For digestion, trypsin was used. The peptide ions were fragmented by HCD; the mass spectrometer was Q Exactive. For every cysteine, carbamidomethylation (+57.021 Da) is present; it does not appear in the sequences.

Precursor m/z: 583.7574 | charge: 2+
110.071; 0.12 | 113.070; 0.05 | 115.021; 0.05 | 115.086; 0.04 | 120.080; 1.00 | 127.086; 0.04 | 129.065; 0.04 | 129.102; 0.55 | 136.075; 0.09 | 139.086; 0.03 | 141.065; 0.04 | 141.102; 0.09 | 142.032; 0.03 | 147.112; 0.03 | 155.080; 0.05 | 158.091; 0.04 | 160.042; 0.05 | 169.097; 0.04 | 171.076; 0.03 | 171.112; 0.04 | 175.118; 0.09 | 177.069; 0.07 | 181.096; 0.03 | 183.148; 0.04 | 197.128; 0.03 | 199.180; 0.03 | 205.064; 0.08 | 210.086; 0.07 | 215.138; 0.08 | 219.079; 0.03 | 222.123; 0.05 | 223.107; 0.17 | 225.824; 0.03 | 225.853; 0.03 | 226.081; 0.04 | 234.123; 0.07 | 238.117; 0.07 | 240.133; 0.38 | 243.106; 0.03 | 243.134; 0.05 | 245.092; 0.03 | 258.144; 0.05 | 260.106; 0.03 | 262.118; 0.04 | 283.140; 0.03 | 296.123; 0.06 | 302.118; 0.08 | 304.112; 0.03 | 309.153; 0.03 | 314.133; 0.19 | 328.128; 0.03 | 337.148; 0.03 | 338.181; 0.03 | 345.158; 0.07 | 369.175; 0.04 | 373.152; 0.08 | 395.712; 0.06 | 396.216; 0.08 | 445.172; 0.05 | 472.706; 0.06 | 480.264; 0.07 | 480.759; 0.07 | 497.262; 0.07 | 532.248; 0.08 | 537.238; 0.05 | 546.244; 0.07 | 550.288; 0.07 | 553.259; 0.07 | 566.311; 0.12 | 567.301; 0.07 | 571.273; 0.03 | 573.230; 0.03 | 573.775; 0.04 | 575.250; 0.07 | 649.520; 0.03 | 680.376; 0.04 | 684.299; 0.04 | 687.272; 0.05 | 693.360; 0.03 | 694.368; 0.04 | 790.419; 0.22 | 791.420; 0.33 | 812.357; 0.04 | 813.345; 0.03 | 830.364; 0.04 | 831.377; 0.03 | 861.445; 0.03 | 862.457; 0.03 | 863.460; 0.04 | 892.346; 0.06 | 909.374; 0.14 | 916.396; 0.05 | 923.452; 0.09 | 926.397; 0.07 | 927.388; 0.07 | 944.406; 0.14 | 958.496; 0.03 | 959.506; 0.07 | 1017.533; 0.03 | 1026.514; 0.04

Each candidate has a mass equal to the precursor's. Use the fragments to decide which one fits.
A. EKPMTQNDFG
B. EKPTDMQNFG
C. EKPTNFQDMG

Which one? B, EKPTDMQNFG. b and y ions matched: 6 for A, 9 for B and 3 for C.

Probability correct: 98%
Peaks accounted for: 223.11 (y2) | 337.15 (y3) | 909.37 (y8) | 258.14 (b2) | 571.27 (b5) | 830.36 (b7) | 944.41 (b8) | 472.71 (b8++) | 546.24 (b9++) | 892.35 (y8-NH3) | 240.13 (b2-H2O) | 553.26 (b5-H2O) | 684.30 (b6-H2O) | 812.36 (b7-H2O) | 813.35 (b7-NH3) | 926.40 (b8-H2O) | 927.39 (b8-NH3) | 537.24 (b9-H2O++) | 575.25 (parent-NH3++) | 296.12 (int PTD-H2O) | 314.13 (int PTD) | 445.17 (int PTDM) | 573.23 (int PTDMQ) | 687.27 (int PTDMQN) | 120.08 (F immonium)